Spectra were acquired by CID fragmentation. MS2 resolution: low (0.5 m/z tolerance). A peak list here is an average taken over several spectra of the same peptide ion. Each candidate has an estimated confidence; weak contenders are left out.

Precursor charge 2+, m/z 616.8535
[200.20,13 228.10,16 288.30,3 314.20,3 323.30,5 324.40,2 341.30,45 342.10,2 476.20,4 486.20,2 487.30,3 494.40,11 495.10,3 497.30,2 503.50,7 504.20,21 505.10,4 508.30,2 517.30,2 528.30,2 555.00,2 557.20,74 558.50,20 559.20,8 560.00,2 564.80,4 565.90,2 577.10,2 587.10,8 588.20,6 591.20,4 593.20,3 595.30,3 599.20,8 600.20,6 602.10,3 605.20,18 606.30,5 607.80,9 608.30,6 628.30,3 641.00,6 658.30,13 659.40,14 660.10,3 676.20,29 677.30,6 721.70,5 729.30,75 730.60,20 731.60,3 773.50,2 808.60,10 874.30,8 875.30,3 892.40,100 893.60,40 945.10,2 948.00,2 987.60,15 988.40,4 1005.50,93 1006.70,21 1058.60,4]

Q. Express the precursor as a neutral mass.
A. Mass (neutral) 1231.692 Da, computed as (m/z − 1.00728) × 2.

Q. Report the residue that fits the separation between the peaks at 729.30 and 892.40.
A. A difference of 163.10 is observed; it matches tyrosine (Y), residue mass 163.06.

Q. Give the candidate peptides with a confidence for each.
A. NILYTAPTAIR
Estimated confidence: 0.99
Close rivals: nothing close

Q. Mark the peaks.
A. y5 (557.20), y6 (628.30), y7 (729.30), y8 (892.40), y9 (1005.50), b2 (228.10), b3 (341.30), b4 (504.20), b5 (605.20), b6 (676.20), b10 (1058.60), y9-H2O++ (494.40), b4-H2O (486.20), b4-NH3 (487.30), b6-H2O (658.30), a4 (476.20), precursor-H2O++ (607.80), b4 isotope (505.10), b5 isotope (606.30), b6 isotope (677.30), y8 isotope (893.60)

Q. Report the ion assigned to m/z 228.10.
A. It is b2 at m/z 228.10: the first 2 residues (NI), charge 1+.